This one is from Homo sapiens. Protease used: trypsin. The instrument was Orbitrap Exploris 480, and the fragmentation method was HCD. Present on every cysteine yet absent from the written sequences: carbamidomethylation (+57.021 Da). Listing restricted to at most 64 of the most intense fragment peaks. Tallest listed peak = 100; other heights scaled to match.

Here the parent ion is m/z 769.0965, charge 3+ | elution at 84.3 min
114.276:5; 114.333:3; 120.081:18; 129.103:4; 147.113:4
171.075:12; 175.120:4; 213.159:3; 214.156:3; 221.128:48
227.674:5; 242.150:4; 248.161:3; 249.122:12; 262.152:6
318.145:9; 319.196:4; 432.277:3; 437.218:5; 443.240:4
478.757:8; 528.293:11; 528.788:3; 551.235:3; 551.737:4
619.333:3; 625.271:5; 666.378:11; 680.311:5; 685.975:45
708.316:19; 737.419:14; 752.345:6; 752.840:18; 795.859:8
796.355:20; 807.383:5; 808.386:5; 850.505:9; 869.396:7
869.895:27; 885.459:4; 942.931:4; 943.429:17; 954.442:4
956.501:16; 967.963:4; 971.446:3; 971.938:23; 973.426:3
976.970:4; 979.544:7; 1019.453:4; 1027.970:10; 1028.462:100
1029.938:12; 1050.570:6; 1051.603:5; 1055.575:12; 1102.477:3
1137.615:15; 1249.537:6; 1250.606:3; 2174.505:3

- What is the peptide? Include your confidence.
  VLDKDGVSAAVISAELASFLATK, 99%

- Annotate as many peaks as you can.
  147.11 y1, 248.16 y2, 319.20 y3, 432.28 y4, 666.38 y6, 737.42 y7, 850.51 y8, 979.54 y9, 1050.57 y10, 1137.62 y11, 213.16 b2, 885.46 b9, 443.24 b9++, 956.50 b10, 478.76 b10++, 1055.58 b11, 528.29 b11++, 129.10 y1-H2O, 619.33 b13-H2O++, 242.15 AAV internal, 120.08 imm F

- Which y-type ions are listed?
  y1, y2, y3, y4, y6, y7, y8, y9, y10 and y11.

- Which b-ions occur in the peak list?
  b2, b9, b10 and b11.

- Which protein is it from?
  Phosphopentomutase (PGM2, Q96G03), residues 435 to 457.